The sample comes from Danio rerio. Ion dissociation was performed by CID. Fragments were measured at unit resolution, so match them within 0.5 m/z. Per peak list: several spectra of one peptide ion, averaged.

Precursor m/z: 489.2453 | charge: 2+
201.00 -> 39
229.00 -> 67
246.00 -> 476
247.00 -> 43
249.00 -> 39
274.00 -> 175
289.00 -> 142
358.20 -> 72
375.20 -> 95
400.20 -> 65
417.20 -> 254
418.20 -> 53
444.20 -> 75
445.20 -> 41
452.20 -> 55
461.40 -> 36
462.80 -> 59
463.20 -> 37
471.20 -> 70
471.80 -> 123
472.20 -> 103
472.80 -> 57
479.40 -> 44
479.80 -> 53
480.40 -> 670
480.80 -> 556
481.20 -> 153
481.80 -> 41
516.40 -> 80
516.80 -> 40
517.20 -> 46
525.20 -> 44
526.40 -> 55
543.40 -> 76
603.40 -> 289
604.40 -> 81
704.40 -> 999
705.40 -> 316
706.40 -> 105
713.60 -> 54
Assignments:
289.00: y3 +GGR
417.20: y4 +Q
516.40: y5 +V
603.40: y6 +S
704.40: y7 +T
274.00: b2 +C(+57.02)I
375.20: b3 +T
444.20: b4-H2O
543.40: b5-H2O
246.00: a2
480.40: parent-H2O++
418.20: y4 iso1
604.40: y6 iso1
705.40: y7 iso1
Match: C(+57.02)ITSVQGGR
Confidence: very high, 99%
PTMs: carbamidomethylation on C1
Molecular formula: C38H68N14O14S
Cleavages seen: 5 of 8